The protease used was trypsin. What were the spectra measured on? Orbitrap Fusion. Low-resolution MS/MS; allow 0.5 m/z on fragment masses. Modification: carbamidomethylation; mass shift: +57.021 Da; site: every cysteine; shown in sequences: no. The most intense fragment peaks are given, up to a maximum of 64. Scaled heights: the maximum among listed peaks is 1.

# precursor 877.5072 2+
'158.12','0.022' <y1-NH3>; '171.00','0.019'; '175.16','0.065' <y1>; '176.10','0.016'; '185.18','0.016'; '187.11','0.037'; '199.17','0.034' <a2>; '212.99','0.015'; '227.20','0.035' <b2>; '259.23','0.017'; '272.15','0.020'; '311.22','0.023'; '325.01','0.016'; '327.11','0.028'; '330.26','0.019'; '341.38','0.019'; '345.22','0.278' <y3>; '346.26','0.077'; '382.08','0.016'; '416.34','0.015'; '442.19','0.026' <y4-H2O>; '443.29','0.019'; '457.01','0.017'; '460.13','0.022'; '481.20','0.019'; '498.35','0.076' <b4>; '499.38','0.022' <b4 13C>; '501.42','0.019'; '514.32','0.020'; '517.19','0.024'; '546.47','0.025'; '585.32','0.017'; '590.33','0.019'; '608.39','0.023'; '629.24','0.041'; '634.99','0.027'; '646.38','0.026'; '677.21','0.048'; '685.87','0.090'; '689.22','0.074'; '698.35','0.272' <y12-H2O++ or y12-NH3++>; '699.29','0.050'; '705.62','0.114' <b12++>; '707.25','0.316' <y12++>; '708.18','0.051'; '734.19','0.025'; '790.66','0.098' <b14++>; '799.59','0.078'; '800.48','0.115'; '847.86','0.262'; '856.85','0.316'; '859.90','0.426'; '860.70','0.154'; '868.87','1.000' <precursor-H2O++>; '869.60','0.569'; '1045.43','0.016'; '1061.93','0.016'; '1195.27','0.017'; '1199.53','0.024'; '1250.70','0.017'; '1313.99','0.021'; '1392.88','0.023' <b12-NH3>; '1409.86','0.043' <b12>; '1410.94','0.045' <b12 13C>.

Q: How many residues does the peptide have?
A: Residues: 15.

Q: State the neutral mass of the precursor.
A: 1753.000 Da. Working: subtract the proton mass 1.00728 from the m/z, then multiply by 2.

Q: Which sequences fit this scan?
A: LIDRPLRPSFVDGLR
Confidence: 0.99

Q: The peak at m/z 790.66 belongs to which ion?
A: m/z 790.66 is identified as b14++, representing the first 14 residues (LIDRPLRPSFVDGL), charge 2+.

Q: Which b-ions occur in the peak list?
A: b2, b4, b12 and b14.